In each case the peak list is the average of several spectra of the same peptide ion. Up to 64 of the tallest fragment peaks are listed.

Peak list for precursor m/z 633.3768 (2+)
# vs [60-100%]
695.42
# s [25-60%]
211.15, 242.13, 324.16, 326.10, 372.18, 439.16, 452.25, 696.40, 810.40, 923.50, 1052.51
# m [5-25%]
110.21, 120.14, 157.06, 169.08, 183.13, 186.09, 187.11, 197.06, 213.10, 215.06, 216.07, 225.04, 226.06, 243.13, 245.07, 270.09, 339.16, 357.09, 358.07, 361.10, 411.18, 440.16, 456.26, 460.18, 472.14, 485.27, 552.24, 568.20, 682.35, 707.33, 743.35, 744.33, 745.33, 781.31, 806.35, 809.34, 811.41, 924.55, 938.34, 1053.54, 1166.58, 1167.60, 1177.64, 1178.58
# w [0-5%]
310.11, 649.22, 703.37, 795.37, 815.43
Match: VNELDPLLKPK
Estimated probability: 0.99
PTMs: none | Elemental formula: C58H100N14O17 | Bonds covered: 7 of 10 | Protein: Phenylalanine/tyrosine ammonia-lyase (PAL1, Q8VXG7) | Species: Zea mays
Peak annotations: 186.09 (a2), 197.06 (b2-NH3), 226.06 (y2-H2O), 326.10 (b3-NH3), 372.18 (y3), 439.16 (b4-NH3), 440.16 (b4-NH3 isotope), 456.26 (b4), 485.27 (y4), 695.42 (y6), 696.40 (y6 isotope), 781.31 (b7), 810.40 (y7), 811.41 (y7 isotope), 923.50 (y8), 924.55 (y8 isotope), 1052.51 (y9), 1053.54 (y9 isotope), 1166.58 (y10), 1167.60 (y10 isotope)

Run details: The origin of the sample is Zea mays. Fragmentation was done with HCD. Fragment masses are of low resolution, good to about 0.5 m/z.